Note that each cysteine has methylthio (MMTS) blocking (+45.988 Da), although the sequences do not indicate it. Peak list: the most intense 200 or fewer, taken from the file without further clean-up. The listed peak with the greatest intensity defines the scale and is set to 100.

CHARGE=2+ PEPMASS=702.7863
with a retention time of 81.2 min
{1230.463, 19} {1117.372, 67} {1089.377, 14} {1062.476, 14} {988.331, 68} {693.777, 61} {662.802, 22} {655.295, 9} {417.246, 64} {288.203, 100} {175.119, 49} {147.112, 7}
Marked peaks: -
Suggested sequence: not identified
Neutral mass: 1403.558 Da

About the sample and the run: Material from Heligmosomoides polygyrus bakeri was analysed. Sample conditions: material: excretory-secretory products; time: L4 stage (6 days post infection). Proteins were subjected to digestion with trypsin. Instrument of acquisition: LTQ Orbitrap Elite.